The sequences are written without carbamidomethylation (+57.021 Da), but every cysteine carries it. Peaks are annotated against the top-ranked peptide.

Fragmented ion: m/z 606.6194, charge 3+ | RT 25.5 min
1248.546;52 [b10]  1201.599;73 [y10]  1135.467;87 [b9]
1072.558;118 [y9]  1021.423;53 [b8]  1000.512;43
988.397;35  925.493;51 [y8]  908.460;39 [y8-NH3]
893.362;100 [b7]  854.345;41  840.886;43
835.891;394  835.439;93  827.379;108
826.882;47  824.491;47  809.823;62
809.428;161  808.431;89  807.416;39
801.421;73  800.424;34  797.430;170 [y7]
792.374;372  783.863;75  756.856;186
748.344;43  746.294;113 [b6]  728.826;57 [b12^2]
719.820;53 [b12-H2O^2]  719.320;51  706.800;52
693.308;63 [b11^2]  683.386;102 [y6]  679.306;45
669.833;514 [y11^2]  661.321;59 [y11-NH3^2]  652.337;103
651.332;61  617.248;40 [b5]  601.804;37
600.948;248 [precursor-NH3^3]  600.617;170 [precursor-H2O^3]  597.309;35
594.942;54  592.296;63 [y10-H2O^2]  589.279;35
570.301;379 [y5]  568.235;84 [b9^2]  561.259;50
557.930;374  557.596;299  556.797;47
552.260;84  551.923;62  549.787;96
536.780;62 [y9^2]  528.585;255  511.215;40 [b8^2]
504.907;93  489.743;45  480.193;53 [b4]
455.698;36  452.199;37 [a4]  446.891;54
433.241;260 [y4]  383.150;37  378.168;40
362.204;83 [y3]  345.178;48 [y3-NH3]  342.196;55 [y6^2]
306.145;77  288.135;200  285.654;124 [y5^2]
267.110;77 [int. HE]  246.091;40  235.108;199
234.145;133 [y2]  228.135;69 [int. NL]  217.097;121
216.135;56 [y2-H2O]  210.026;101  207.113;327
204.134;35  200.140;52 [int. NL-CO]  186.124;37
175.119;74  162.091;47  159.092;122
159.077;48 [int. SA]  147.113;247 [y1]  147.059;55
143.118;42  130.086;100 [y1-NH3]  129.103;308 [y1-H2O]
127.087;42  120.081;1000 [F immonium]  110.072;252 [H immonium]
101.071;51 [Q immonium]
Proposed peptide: (+43.01)-FSAMHEFQNLHAQSK
Reliability: 99%
Theoretical neutral mass: 1816.8315 Da
Backbone bonds with an ion: 11 of 14
Protein: Glycogen [starch] synthase, muscle (GYS1, P13807)
Position in protein: 287-301
Residues the ladder does not order: F1-M4

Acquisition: Species of origin: Homo sapiens. Proteolysis: trypsin. The fragments were produced by HCD.